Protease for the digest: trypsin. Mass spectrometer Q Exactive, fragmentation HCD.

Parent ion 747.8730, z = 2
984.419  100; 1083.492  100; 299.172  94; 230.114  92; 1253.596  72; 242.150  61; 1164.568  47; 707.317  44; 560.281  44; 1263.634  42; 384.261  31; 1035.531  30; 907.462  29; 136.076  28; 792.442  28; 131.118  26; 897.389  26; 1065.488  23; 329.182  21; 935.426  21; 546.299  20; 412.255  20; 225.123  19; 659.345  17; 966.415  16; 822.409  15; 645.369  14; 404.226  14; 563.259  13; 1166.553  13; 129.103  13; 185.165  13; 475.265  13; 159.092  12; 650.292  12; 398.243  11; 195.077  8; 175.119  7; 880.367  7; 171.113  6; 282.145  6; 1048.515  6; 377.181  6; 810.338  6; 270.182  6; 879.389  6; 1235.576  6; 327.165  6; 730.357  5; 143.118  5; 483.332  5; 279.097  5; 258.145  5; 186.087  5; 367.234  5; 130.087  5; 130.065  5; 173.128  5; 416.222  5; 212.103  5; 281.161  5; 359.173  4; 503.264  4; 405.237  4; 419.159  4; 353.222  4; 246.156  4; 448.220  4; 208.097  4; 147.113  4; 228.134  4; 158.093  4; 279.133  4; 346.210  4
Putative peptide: TQVEQDFVAATGAR isolated at M+2 [very strong]
Formula: C63H101N19O23
Intensity explained: 31%
Observed mass: 1493.731 Da (M+2 peak)
Assigned peaks: 175.12 (y(1)), 246.16 (y(2)), 404.23 (y(4)), 475.27 (y(5)), 546.30 (y(6)), 645.37 (y(7)), 792.44 (y(8)), 907.46 (y(9)), 1035.53 (y(10)), 1164.57 (y(11)), 1263.63 (y(12)), 230.11 (b(2)), 329.18 (b(3)), 158.09 (y(1)-NH3), 212.10 (b(2)-H2O), 242.15 (internal-VAA)